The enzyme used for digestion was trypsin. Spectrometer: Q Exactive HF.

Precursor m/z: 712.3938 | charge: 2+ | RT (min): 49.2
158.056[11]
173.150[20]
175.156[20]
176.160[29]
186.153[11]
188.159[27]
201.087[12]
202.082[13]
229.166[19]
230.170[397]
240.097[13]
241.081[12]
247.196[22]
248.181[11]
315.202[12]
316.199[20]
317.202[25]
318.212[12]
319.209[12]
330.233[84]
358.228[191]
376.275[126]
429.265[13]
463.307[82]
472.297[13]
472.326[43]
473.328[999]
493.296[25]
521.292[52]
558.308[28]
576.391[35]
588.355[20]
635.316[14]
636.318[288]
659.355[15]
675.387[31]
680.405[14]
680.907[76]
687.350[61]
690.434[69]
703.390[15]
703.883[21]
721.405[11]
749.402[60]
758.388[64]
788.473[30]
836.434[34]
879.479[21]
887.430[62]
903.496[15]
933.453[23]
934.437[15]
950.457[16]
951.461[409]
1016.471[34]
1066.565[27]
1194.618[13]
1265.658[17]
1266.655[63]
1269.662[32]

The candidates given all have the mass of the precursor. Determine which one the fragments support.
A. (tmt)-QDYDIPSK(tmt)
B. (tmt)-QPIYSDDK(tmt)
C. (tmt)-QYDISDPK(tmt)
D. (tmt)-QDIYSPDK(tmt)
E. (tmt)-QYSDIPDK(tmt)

Answer: C
Matches (b and y ions) = 6 for A, 3 for B, 13 for C, 7 for D and 7 for E.

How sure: confident
Labelled peaks: 376.275 [y1] | 473.328 [y2] | 588.355 [y3] | 675.387 [y4] | 788.473 [y5] | 903.496 [y6] | 1066.565 [y7] | 358.228 [b1] | 521.292 [b2] | 636.318 [b3] | 749.402 [b4] | 836.434 [b5] | 951.461 [b6] | 933.453 [b6-H2O] | 934.437 [b6-NH3] | 330.233 [a1] | 493.296 [a2] | 721.405 [a4] | 703.390 [parent-H2O 2+] | 703.883 [parent-NH3 2+] | 230.170 [intact tag]
Probable co-eluting peptide: (tmt)-QAEEAEEQSNVNLSK(tmt), charge 3, m/z 712.04; its peaks: 429.265 [b2] | 463.307 [y2] | 558.308 [b3] | 576.391 [y3] | 687.350 [b4] | 690.434 [y4] | 758.388 [b5] | 887.430 [b6] | 1016.471 [b7]